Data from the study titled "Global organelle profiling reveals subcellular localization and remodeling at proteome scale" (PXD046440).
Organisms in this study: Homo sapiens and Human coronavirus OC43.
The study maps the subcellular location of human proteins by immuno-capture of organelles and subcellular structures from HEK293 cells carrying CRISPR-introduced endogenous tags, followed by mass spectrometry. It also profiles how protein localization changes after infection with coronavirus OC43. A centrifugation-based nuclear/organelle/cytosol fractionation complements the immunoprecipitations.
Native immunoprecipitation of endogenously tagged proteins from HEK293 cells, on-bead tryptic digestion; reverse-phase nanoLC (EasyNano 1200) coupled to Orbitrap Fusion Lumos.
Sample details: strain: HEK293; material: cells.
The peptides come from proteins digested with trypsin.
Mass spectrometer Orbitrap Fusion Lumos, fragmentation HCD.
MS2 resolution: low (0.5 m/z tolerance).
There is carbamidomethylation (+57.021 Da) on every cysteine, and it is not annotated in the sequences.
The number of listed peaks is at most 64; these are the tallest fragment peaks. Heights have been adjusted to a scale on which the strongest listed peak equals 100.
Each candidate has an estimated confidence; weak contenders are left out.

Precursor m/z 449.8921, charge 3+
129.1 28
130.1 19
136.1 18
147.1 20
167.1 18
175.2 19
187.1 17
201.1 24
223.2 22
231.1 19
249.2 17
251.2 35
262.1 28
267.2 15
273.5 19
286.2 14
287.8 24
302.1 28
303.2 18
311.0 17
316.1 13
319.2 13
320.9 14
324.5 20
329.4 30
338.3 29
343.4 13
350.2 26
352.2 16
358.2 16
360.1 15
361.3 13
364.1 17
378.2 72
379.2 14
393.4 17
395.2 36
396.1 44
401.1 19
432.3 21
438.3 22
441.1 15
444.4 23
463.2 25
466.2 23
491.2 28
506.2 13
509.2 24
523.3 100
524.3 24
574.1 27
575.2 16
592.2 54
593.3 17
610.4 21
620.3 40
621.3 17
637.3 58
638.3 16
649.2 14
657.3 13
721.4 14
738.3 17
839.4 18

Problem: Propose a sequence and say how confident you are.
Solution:
1. EEHLTTNGYRK [99%]

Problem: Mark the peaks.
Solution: 147.1 y1; 303.2 y2; 466.2 y3; 637.3 y5; 319.2 y5 2+; 738.3 y6; 839.4 y7; 396.1 b3; 509.2 b4; 506.2 y4-NH3; 378.2 b3-H2O; 491.2 b4-H2O; 231.1 a2; 523.3 y4 or b9 2+; 592.2 b10-H2O 2+ or b5-H2O; 136.1 immonium Y; 379.2 b3-H2O 13C; 638.3 y5 13C

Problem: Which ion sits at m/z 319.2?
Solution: Assignment for m/z 319.2: y5 2+, i.e. the last 5 residues (NGYRK), charge 2+.